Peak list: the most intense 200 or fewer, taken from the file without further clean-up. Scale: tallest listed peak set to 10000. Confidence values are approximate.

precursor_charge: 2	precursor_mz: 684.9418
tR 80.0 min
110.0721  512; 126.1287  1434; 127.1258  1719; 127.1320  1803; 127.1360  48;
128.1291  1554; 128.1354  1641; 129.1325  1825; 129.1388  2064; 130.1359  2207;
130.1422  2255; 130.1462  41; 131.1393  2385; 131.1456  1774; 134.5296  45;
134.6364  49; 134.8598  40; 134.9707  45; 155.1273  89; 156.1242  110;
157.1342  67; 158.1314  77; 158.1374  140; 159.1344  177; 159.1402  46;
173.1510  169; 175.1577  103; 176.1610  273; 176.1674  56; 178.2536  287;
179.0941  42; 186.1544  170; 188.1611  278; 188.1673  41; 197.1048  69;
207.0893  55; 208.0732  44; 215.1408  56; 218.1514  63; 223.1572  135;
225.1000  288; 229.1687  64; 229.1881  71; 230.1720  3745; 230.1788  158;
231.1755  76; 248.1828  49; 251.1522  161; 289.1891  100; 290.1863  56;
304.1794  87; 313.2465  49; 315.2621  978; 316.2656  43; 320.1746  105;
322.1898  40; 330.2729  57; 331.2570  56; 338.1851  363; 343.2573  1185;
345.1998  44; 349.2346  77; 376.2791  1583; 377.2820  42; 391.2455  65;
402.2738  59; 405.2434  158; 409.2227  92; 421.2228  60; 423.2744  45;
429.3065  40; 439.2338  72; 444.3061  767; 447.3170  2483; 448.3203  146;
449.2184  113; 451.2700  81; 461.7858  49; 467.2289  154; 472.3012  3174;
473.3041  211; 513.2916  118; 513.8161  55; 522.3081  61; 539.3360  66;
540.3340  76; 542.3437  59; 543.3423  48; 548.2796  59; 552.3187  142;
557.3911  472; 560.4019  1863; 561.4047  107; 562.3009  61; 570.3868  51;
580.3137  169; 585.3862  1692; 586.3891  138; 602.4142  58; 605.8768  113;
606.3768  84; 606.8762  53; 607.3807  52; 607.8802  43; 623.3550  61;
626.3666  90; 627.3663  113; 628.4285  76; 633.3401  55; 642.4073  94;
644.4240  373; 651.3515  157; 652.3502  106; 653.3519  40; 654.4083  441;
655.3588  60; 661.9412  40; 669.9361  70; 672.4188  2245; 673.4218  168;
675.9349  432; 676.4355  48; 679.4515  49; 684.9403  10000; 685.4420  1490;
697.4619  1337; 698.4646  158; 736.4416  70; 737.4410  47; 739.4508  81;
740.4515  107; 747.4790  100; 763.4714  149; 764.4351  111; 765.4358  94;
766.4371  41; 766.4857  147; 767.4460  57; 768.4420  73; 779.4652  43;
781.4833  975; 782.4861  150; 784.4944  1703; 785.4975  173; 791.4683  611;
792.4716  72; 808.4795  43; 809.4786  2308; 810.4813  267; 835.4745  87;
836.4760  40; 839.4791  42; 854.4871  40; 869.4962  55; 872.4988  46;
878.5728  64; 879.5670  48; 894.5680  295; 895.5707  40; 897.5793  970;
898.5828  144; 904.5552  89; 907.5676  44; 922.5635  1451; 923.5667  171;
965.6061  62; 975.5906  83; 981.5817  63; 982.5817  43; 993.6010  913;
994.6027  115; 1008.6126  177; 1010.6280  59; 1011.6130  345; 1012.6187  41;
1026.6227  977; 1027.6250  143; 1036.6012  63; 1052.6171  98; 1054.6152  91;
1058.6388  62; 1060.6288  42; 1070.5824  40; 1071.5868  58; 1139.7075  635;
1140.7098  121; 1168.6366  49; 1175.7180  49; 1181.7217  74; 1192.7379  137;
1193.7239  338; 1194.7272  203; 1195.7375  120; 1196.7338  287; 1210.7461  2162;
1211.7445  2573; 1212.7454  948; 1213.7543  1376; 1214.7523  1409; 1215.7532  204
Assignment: [TMT6plex]-LELSHLAK[TMT6plex], probability 0.99
Mods: a TMT 6/10/11-plex tag on the N-terminus and a TMT 6/10/11-plex tag on K8; Elemental formula: C57[13C]8H111N13[15N]2O16; Precursor mass error: +10.8 ppm; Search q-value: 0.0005; Source protein: Type I-B CRISPR-associated protein Cas8b/Csh1 (Dhaf_3939, B8FSG5); Taxon: Desulfitobacterium hafniense; Precursor neutral mass: 1367.869 Da; Residues the ladder does not order: none
What each peak is:
- y1, 376.28
- y2, 447.32
- y3, 560.40
- y4, 697.46
- y4++, 349.23
- y5, 784.49
- y6, 897.58
- y7, 1026.62
- y7++, 513.82
- b1, 343.26
- b2, 472.30
- b3, 585.39
- b4, 672.42
- b5, 809.48
- b5++, 405.24
- b6, 922.56
- b6++, 461.79
- b7, 993.60
- y2-H2O, 429.31
- y4-H2O, 679.45
- y5-H2O, 766.49
- y7-H2O, 1008.61
- b4-H2O, 654.41
- b5-H2O, 791.47
- b6-H2O, 904.56
- b7-H2O, 975.59
- a1, 315.26
- a2, 444.31
- a3, 557.39
- a4, 644.42
- a5, 781.48
- a6, 894.57
- a7, 965.61
- p-H2O++, 675.93
- p++, 684.94
- int SH-CO, 197.10
- int SH-H2O, 207.09
- int HL-CO, 223.16
- int SH, 225.10
- int HL, 251.15
- int LSH-H2O, 320.17
- int HLA, 322.19
- int LSH, 338.19
- int SHLA, 409.22
- int LSHL, 451.27
- int ELSH, 467.23
- imm. H, 110.07
- whole tag, 230.17
- tag reporter, 126.13
- tag reporter, 127.13
- tag reporter, 127.13
- tag reporter, 127.14
- tag reporter, 128.13
- tag reporter, 128.14
- tag reporter, 129.13
- tag reporter, 129.14
- tag reporter, 130.14
- tag reporter, 130.14
- tag reporter, 130.15
- tag reporter, 131.14
- tag reporter, 131.15
- whole tag 13C, 231.18
- a1 13C, 316.27
- y1 13C, 377.28
- y2 13C, 448.32
- b2 13C, 473.30
- y3 13C, 561.40
- b3 13C, 586.39
- b4 13C, 673.42
- p-H2O++ 13C, 676.44
- p++ 13C, 685.44
- y4 13C, 698.46
- a5 13C, 782.49
- y5 13C, 785.50
- b5-H2O 13C, 792.47
- b5 13C, 810.48
- a6 13C, 895.57
- y6 13C, 898.58
- b6 13C, 923.57
- b7 13C, 994.60
- y7 13C, 1027.63

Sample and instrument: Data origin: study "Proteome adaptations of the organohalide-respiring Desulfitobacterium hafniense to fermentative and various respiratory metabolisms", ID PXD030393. Sample: Desulfitobacterium hafniense DCB-2. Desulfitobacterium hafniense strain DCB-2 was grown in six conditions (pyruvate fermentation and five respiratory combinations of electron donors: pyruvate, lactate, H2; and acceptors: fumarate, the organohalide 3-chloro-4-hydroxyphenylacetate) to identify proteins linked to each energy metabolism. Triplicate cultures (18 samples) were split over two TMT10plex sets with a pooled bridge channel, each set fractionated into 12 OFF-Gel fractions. The sample: strain: DCB-2; material: cells; extract: OFF-Gel peptide fraction; fraction: 09. The proteins were cleaved with trypsin. Fragment spectra were generated by HCD and measured on Orbitrap Fusion Lumos.